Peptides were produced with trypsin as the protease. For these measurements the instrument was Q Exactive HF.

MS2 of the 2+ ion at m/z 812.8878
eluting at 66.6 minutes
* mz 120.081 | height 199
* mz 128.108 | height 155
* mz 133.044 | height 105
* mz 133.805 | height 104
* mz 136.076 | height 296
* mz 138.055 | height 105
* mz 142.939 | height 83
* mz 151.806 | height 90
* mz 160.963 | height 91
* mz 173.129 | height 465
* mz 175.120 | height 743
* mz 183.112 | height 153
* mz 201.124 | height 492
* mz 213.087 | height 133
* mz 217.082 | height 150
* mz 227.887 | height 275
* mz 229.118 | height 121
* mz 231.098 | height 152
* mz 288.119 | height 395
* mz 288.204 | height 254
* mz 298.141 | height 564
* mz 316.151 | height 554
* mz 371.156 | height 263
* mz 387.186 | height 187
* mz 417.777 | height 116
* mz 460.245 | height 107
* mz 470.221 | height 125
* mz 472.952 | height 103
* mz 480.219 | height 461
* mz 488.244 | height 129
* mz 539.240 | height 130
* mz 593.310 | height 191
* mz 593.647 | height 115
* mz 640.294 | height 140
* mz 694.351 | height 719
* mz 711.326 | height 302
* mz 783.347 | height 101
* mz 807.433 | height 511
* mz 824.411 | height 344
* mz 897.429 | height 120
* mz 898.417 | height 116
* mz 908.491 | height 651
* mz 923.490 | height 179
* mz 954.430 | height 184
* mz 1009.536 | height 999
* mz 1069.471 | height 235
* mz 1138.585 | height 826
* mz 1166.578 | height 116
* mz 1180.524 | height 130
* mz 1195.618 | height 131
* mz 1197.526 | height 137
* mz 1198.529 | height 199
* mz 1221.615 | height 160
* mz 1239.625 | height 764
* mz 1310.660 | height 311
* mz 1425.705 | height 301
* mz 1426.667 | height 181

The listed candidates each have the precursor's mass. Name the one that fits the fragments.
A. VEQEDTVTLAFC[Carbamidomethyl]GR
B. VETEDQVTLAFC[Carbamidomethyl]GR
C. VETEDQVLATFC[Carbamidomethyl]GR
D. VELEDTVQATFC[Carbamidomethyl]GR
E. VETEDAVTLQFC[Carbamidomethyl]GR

Answer: C
Matches among the b and y ions: 5 for A, 6 for B, 8 for C, 5 for D and 4 for E.

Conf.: confident, 99%
Assigned peaks:
mz,ion
120.08,immonium F
133.04,immonium C(cam)
175.12,y1
201.12,a2
229.12,b2
539.24,y4
640.29,y5
711.33,y6
783.35,b7-H2O
824.41,y7
897.43,b8-NH3
923.49,y8
1166.58,y10